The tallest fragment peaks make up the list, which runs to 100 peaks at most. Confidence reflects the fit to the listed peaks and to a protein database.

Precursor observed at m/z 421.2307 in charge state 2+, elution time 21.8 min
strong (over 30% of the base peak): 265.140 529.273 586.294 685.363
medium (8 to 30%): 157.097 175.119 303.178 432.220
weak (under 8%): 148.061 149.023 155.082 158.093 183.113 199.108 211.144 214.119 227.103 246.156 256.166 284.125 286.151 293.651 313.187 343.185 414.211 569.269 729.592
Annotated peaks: 175.119 = y1 +R; 303.178 = y2 +Q; 432.220 = y3 +E; 529.273 = y4 +P; 265.140 = y4^2; 586.294 = y5 +G; 293.651 = y5^2; 685.363 = y6 +V; 343.185 = y6^2; 157.097 = b2 +GV; 256.166 = b3 +V; 313.187 = b4 +G; 158.093 = y1-NH3; 286.151 = y2-NH3; 414.211 = y3-H2O; 569.269 = y5-NH3; 155.082 = internal-GP; 199.108 = internal-PE-CO; 227.103 = internal-PE; 284.125 = internal-GPE
Best candidate: GVVGPEQR (0.75)
Measured neutral mass: 840.447 Da

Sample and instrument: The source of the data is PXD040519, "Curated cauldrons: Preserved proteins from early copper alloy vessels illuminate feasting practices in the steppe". Sample organism: Ovis aries. Experimental condition: material: food residue from copper-alloy cauldron; setting: archaeological burial context. Cleavage enzyme: trypsin. Data acquired on Q Exactive.